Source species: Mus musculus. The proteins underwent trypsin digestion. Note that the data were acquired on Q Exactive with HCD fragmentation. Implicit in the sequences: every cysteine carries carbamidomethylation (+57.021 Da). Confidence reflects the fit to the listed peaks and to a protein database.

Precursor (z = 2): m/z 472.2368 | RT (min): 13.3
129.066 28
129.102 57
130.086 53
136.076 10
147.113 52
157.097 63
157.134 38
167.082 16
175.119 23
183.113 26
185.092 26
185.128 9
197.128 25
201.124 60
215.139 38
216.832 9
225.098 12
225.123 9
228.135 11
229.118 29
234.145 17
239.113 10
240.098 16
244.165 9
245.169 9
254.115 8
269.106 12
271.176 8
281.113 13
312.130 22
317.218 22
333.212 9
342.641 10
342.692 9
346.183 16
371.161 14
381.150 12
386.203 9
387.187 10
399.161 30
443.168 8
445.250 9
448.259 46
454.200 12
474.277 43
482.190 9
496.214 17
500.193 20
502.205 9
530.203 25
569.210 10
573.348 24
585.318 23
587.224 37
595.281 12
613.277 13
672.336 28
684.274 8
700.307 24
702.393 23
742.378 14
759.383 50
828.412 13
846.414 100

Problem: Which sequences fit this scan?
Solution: PSSSHMGIK, 99%

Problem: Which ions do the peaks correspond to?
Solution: 147.11: y1, 317.22: y3, 448.26: y4, 585.32: y5, 759.38: y7, 846.41: y8, 185.09: b2, 496.21: b5, 684.27: b7, 342.64: b7²⁺, 129.10: y1-H2O, 130.09: y1-NH3, 167.08: b2-H2O, 254.12: b3-H2O, 157.10: a2, 312.13: int. SSH, 399.16: int. SSSH, 443.17: int. SSHM